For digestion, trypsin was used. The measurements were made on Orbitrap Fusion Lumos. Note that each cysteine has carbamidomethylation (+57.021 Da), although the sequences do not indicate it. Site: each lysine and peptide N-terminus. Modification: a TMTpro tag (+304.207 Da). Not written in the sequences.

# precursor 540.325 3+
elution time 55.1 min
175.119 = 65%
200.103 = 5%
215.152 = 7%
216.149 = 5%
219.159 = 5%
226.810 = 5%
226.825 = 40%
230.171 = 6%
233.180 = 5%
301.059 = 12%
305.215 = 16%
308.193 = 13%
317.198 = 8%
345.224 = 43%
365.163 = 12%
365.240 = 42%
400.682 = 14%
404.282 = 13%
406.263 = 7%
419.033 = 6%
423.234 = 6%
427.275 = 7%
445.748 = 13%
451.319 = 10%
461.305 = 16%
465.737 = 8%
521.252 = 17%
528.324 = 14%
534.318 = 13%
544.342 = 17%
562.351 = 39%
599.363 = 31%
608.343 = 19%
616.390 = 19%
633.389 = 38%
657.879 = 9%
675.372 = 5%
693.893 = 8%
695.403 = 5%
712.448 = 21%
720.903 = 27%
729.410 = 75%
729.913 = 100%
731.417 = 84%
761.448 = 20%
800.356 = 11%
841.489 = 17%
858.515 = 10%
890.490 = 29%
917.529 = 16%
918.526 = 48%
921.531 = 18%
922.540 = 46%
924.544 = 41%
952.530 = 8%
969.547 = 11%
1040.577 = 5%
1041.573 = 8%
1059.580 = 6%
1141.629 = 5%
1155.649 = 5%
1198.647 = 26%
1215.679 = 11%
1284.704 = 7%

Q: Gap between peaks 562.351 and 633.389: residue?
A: A residue mass of 71.037, that of alanine (A), matches the observed gap of 71.038.

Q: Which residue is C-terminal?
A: R = arginine.

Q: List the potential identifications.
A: VGTAQELATLRR - 0.99

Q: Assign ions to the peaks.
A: 175.119 = y1 | 616.390 = y5 | 365.240 = y6^2 | 858.515 = y7 | 1215.679 = y11 | 608.343 = y11^2 | 404.282 = b1 | 461.305 = b2 | 562.351 = b3 | 633.389 = b4 | 761.448 = b5 | 890.490 = b6 | 427.275 = y3-17 | 528.324 = y4-17 | 599.363 = y5-17 | 712.448 = y6-17 | 841.489 = y7-17 | 969.547 = y8-17 | 1040.577 = y9-17 | 1141.629 = y10-17 | 1198.647 = y11-17 | 544.342 = b3-18 | 534.318 = parent-18^3 | 305.215 = cleaved tag

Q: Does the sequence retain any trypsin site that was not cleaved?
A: 1: after R11.

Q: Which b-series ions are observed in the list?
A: b1, b2, b3, b4, b5 and b6.

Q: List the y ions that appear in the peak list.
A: y1, y5, y6, y7 and y11.

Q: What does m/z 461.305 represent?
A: At m/z 461.305: b2, corresponding to the first 2 residues (VG), charge 1+.